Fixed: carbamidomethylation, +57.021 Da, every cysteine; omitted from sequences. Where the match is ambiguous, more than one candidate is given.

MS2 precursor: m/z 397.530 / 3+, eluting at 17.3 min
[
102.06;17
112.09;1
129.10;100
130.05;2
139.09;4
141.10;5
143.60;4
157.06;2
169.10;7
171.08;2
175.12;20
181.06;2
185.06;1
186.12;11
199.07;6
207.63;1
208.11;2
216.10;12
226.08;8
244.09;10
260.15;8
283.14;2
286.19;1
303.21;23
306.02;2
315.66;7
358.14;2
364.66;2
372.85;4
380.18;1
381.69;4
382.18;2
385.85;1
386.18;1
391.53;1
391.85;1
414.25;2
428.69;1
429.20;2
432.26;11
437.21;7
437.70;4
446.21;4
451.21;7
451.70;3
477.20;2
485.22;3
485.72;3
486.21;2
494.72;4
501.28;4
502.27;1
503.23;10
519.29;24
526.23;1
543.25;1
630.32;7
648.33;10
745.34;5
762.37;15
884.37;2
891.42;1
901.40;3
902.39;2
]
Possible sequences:
  GKNENESEKR: 99%
Modifications: none
Matched intensity: 60%
Cleavages seen: 8 of 9
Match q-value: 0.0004
Precursor neutral mass: 1189.568 Da
Peak annotations: 519.29 is y4; 303.21 is y2; 175.12 is y1; 102.06 is E immonium; 762.37 is y6; 216.10 is int NE-CO; 432.26 is y3; 186.12 is b2; 244.09 is int NE; 503.23 is y8++; 648.33 is y5; 260.15 is y4++; 226.08 is int NE-H2O; 437.21 is y7-H2O++; 169.10 is b2-NH3; 315.66 is y5-H2O++; 630.32 is y5-H2O; 745.34 is y6-NH3; 381.69 is y6++; 437.70 is y7-NH3++; 446.21 is y7++; 501.28 is y4-H2O; 494.72 is y8-NH3++; 143.60 is y2-NH3++; 429.20 is b4; 283.14 is b3-NH3; 414.25 is y3-H2O; 358.14 is int NEN; 526.23 is b5-NH3; 391.53 is p-H2O+++; 543.25 is b5; 391.85 is p-NH3+++; 112.09 is R-NH3 immonium; 286.19 is y2-NH3; 891.42 is y7; 207.63 is y3-H2O++

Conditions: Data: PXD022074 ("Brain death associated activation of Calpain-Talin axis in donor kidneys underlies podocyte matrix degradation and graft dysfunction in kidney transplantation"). The sample is from Homo sapiens. Enzyme: trypsin. The peptides were measured on Q Exactive HF.